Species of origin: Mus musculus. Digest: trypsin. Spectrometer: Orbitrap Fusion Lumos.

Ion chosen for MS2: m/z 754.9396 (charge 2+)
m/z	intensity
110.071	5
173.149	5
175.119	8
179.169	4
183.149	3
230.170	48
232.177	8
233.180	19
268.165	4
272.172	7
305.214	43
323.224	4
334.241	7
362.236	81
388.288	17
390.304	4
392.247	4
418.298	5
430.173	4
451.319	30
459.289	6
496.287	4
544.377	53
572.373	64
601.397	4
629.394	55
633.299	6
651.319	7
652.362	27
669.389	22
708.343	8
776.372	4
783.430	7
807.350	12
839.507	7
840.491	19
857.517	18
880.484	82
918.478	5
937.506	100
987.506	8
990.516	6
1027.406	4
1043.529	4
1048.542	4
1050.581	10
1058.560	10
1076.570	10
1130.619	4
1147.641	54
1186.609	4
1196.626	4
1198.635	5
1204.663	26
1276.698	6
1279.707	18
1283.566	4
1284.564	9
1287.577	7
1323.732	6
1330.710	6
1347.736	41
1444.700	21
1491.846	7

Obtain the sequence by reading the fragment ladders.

Precursor m/z 754.9396 at 2+ works out to 1507.865 Da neutral mass.

y ladder (C-terminus first), start = water + proton (19.018):
y1 451.319: +432.301 = K(+304.21)
y(n) 669.389: +218.070 = a gap, perhaps A + M(+15.99), or M + S
y(n) 783.430: +114.041 = N
y(n) 880.484: +97.054 = P
y(n) 937.506: +57.022 = G
y(n) 1050.581: +113.075 = L/I
y(n) 1147.641: +97.060 = P
The whole peptide (MH+) lies 361.23 above the last y ion, matching G with the terminal +304.21

b-ion series, N-terminus onward, starting at 1.007 (a proton):
b1 362.236: +361.229 = G with the terminal +304.21
b2 459.289: +97.053 = P
b3 572.373: +113.084 = L/I
b4 629.394: +57.021 = G
b6 840.491: +211.097 = a gap, perhaps N + P
b(n) 1058.560: +218.069 = a gap, perhaps A + M(+15.99), or M + S
Remaining mass between the last b ion and MH+ - H2O: 432.30 = K(+304.21)

Partial sequence: [+304.2071]-GPLGPN{218.069}K[+304.2071]. Each L may be isoleucine.

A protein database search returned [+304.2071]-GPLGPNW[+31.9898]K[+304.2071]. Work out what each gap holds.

W[+31.9898] weighs 218.069, for the gap of 218.069.
Calculated mass 1507.864 Da; observed 1507.865 Da.

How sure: 90%
Matched peaks:
y1: 451.319
y2: 669.389
y3: 783.430
y4: 880.484
y5: 937.506
y6: 1050.581
y7: 1147.641
b1: 362.236
b2: 459.289
b3: 572.373
b4: 629.394
b6: 840.491
b7: 1058.560
y2-17: 652.362
y7-17: 1130.619
a1: 334.241
a3: 544.377
a4: 601.397
int PLG: 268.165
int PNW[+31.9898]: 430.173
cleaved tag: 305.214